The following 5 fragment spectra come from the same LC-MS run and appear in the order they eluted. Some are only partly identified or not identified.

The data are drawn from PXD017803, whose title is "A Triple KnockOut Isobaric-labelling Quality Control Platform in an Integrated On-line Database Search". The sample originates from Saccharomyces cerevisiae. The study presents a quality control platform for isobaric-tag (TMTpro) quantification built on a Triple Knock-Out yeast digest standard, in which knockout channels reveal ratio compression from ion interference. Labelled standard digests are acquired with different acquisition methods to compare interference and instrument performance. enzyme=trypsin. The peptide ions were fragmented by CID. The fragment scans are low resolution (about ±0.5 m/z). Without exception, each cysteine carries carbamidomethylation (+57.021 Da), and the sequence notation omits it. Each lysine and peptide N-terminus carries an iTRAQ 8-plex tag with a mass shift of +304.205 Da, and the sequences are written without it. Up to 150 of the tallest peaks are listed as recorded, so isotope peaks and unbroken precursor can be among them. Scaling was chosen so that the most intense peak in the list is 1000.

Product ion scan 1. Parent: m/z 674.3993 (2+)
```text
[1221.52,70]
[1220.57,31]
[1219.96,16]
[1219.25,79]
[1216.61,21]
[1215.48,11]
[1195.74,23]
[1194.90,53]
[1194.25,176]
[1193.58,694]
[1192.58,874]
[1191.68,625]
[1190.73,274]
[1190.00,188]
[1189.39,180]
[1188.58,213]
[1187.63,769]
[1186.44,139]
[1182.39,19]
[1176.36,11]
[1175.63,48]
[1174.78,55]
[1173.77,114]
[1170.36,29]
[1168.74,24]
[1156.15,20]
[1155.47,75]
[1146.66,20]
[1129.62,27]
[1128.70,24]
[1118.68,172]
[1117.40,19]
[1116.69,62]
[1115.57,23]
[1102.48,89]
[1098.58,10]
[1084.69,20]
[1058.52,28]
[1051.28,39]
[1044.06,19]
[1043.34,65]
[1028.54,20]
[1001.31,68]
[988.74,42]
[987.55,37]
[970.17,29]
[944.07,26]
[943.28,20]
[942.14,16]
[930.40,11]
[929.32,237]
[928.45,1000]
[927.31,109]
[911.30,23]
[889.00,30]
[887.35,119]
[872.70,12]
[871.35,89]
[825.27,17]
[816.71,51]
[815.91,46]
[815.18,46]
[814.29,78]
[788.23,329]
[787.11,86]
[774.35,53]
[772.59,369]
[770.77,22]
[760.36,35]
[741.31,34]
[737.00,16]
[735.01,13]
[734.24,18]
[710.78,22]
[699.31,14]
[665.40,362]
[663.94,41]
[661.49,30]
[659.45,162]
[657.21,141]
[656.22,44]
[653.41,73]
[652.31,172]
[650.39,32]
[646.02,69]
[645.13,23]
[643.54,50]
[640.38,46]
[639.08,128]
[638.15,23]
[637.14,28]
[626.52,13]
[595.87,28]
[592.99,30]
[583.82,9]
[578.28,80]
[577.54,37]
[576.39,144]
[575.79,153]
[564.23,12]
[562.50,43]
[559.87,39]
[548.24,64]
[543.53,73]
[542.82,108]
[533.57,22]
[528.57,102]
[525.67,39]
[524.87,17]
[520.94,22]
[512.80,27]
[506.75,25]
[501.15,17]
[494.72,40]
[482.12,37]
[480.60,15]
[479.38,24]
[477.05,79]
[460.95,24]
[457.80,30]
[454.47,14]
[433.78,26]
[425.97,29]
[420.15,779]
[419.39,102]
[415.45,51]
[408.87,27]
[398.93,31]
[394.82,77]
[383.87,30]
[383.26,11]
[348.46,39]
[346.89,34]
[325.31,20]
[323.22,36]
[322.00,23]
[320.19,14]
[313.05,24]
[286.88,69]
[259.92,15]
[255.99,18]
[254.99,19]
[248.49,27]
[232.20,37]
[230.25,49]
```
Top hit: DGVVIVNTAR (prob. 0.75)
Ions assigned: 928.45 -> y9+; 420.15 -> b1+; 772.59 -> y7+; 665.40 -> parent-H2O++; 788.23 -> b5+; 929.32 -> y9+ iso1; 576.39 -> b3+; 657.21 -> b4-H2O+; 887.35 -> b6+; 1173.77 -> b9+; 1102.48 -> b8+; 871.35 -> y8+; 477.05 -> b2+; 548.24 -> a3+; 1174.78 -> b9+ iso1; 577.54 -> b3+ iso1

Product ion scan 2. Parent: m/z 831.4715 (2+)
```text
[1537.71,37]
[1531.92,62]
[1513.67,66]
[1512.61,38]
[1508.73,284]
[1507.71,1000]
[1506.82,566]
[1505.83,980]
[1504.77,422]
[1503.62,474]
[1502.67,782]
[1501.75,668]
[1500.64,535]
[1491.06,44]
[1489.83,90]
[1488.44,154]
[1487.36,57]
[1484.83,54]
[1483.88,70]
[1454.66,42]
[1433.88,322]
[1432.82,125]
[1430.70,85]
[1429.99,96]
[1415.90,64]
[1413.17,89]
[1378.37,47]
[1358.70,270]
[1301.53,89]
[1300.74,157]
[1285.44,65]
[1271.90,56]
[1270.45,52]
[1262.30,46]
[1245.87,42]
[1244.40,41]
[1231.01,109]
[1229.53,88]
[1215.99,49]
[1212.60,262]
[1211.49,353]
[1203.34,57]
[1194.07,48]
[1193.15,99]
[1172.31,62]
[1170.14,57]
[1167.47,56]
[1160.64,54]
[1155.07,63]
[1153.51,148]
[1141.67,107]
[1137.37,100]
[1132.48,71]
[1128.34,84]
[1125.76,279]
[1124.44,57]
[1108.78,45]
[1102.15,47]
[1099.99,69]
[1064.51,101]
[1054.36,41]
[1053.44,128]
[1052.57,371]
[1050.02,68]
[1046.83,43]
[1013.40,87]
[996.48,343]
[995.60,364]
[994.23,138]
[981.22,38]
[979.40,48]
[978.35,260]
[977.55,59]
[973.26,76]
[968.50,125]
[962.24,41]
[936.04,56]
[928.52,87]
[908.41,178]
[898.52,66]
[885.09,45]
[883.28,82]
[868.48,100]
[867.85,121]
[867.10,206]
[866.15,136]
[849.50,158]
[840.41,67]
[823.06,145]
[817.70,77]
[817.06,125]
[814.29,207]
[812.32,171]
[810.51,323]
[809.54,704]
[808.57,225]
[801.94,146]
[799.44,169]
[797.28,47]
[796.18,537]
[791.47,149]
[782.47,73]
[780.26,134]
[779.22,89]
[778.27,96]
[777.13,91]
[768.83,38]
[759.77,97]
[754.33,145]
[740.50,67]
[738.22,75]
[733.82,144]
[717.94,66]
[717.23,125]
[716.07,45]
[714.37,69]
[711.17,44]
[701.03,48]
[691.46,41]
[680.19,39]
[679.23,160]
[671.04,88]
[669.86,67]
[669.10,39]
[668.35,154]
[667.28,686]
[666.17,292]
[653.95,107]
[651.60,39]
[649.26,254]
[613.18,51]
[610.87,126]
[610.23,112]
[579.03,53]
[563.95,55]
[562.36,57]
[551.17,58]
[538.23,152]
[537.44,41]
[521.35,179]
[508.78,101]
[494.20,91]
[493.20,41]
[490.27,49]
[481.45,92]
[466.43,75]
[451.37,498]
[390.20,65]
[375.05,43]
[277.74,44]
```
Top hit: GFTGSLQSEK (prob. 0.80); else SEFQSLQSK (prob. 0.10)
The fragments do not clearly separate these candidates.
Ions assigned (first sequence): 667.28 -> y3+ or b4+; 451.37 -> y1+; 1052.57 -> y7+; 995.60 -> y6+; 1211.49 -> b9+; 1212.60 -> b9+ iso1; 649.26 -> b4-H2O+; 908.41 -> y5+; 849.50 -> b6-H2O+; 1300.74 -> y9+; 1153.51 -> y8+; 754.33 -> b5+; 1053.44 -> y7+ iso1; 610.23 -> b3+; 1064.51 -> b8-H2O+; 481.45 -> a2+; 562.36 -> y2-H2O+

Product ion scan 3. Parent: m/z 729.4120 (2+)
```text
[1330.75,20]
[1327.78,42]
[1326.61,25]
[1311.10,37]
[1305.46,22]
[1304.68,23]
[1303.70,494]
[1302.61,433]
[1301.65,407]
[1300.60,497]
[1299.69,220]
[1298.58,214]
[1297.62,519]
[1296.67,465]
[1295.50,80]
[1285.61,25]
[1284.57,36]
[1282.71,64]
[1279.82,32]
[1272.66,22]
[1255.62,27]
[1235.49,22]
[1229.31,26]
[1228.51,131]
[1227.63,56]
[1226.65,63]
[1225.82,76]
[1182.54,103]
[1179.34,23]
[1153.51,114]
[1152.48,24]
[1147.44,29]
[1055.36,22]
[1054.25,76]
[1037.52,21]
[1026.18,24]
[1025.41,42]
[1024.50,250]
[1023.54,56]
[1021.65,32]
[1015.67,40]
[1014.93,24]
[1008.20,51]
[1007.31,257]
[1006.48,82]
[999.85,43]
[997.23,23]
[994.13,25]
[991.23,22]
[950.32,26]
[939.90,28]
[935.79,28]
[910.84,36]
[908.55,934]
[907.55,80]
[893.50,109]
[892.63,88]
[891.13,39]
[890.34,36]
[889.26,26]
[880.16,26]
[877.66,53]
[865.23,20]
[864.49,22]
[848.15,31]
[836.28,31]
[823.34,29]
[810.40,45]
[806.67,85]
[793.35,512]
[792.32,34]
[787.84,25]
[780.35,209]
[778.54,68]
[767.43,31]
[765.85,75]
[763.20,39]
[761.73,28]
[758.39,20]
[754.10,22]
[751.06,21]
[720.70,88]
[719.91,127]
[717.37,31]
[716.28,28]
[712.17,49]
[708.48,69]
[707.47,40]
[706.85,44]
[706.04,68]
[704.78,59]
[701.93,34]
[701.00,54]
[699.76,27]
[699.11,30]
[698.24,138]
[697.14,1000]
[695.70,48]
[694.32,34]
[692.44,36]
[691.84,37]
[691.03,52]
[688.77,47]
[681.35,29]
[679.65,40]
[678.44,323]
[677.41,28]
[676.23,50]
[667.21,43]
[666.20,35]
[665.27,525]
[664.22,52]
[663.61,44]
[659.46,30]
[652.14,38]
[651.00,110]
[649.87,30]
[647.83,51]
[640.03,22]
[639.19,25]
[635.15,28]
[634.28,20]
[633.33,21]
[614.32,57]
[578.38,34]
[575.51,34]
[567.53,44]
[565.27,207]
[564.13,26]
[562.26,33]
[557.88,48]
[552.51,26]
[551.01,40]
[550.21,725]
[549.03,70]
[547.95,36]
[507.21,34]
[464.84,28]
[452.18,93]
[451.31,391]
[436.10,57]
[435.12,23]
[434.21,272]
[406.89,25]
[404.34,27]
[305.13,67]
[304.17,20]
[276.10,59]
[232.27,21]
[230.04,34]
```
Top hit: EMIDDVK (prob. 0.95)
Ions assigned: 908.55 -> b5+; 550.21 -> y2+; 665.27 -> y3+; 793.35 -> b4+; 451.31 -> y1+; 678.44 -> b3+; 434.21 -> b1+; 1007.31 -> b6+; 1024.50 -> y6+; 780.35 -> y4+; 565.27 -> b2+; 893.50 -> y5+; 452.18 -> y1+ iso1; 1006.48 -> y6-H2O+; 1008.20 -> b6+ iso1; 1025.41 -> y6+ iso1; 890.34 -> b5-H2O+; 666.20 -> y3+ iso1; 435.12 -> b1+ iso1

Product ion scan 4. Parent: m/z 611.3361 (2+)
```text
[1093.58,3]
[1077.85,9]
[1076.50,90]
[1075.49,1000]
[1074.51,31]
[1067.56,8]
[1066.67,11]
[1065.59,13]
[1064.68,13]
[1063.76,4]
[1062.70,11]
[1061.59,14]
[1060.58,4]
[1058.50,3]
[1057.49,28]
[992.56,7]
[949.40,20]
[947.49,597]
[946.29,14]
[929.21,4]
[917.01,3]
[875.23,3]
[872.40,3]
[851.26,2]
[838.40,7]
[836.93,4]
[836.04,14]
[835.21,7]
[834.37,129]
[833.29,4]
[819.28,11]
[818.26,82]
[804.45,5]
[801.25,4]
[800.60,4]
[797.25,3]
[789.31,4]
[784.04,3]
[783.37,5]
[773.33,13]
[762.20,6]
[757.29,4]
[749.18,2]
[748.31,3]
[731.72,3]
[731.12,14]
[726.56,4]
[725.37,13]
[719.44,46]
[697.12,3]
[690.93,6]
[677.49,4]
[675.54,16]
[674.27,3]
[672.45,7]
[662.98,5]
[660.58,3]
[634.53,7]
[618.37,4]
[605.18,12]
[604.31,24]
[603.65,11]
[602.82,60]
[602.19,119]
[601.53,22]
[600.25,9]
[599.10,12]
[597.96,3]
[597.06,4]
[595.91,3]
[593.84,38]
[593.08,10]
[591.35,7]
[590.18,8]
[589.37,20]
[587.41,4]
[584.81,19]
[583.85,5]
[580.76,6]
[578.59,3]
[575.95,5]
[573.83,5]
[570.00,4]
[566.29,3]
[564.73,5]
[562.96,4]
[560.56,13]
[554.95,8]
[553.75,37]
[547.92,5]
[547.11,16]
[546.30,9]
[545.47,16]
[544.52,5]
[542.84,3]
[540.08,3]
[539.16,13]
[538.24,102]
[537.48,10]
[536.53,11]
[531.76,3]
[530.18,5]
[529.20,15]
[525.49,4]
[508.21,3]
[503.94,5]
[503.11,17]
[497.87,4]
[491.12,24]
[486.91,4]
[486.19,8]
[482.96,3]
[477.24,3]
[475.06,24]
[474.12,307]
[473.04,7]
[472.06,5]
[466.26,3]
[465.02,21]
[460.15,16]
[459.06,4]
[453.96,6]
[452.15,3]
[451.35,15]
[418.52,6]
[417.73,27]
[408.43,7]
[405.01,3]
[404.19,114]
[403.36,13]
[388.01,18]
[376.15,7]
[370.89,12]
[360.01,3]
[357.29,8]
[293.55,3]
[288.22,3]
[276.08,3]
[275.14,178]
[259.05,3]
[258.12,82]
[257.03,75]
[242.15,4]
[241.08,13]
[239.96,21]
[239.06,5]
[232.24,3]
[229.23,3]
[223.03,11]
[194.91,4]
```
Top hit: no peptide assigned

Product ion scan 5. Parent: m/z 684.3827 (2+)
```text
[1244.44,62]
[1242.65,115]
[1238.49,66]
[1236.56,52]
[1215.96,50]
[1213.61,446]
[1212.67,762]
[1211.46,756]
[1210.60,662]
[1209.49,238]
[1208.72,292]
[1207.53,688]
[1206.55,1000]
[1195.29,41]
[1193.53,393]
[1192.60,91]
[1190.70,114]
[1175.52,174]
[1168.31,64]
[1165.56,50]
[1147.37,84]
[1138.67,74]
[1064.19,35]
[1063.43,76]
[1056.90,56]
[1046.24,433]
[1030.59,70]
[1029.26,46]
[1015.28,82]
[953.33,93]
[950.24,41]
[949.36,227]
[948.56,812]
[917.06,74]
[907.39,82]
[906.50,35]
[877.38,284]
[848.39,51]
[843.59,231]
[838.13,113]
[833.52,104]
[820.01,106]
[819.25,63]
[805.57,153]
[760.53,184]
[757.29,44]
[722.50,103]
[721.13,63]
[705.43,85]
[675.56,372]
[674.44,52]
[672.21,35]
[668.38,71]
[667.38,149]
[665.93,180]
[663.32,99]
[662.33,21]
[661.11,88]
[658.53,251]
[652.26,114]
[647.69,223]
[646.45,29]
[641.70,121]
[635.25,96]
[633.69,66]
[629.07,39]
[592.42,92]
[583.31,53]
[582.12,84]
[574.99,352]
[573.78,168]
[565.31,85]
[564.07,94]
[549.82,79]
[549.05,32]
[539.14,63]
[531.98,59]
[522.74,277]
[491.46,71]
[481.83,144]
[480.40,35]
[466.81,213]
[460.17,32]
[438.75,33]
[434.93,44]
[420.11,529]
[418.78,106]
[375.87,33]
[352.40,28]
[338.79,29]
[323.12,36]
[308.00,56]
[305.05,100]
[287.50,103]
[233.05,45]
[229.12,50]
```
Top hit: DATLNNIFR (prob. 0.80)
Ions assigned: 948.56 -> y8+; 420.11 -> b1+; 1193.53 -> b8+; 675.56 -> parent-H2O++; 877.38 -> y7+; 949.36 -> y8+ iso1; 1175.52 -> b8-H2O+; 305.05 -> y2-NH3+; 663.32 -> y5+; 705.43 -> b4+; 819.25 -> b5+; 1165.56 -> a8+